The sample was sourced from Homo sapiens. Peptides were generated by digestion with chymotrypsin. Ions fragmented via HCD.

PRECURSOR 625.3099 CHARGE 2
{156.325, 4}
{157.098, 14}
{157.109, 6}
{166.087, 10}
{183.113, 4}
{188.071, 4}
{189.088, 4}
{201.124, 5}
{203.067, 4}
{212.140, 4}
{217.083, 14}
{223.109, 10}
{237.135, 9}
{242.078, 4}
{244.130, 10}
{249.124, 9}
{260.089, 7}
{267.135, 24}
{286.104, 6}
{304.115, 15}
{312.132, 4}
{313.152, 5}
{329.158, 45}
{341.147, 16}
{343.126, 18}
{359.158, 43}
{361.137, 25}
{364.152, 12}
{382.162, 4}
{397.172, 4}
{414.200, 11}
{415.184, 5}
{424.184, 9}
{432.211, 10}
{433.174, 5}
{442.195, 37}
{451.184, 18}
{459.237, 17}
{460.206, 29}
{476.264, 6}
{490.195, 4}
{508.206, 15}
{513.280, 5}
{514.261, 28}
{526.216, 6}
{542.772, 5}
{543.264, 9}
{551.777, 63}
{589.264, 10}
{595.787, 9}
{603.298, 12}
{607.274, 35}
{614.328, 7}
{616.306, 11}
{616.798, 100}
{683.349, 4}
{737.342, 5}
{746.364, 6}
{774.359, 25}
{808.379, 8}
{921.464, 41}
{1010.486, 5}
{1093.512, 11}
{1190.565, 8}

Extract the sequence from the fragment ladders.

The precursor, m/z 625.3099 with charge state 2+, has neutral mass 1248.605 Da.

y ladder as read from the C-terminus, with water plus a proton (19.018) as the base:
y1 166.087: +147.069 = F
y2 223.109: +57.022 = G
y4 476.264: +253.155 = perhaps P + R (order unknown)
y6 737.342: +261.078 = perhaps C(+57.02) + T, or M(+15.99) + N (order unknown)
y7 808.379: +71.037 = A
y8 921.464: +113.085 = L/I
y10 1093.512: +172.048 = perhaps D + G (order unknown)
What is left from the last y ion to MH+: 156.10 = R

b ladder, read from the N-terminal end, beginning with a proton (1.007):
b? 329.158: +328.151 = a stretch that the mass alone does not identify
b? 513.280: +184.122 = perhaps A + L/I (order unknown)
b? 614.328: +101.048 = T
b? 774.359: +160.031 = C(+57.02)

From these steps alone: R<172.048>LATC[Carbamidomethyl]<253.155>GF. L is written for L/I.

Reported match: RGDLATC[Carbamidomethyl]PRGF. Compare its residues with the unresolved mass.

GD accounts for the 172.048 gap (calc. 172.048).
PR accounts for the 253.155 gap (calc. 253.154).
Its calculated mass is 1248.603 Da, and the precursor gives 1248.605.

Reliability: firm
Peak assignments: 166.087 -> y1, 223.109 -> y2, 312.132 -> b3-NH3, 329.158 -> b3, 459.237 -> y4-NH3, 476.264 -> y4, 513.280 -> b5, 514.261 -> b9^2, 542.772 -> b10^2, 614.328 -> b6, 616.306 -> prec-H2O^2, 616.798 -> prec-NH3^2, 737.342 -> y6, 746.364 -> a7, 774.359 -> b7, 808.379 -> y7, 921.464 -> y8, 1010.486 -> b9-NH3, 1093.512 -> y10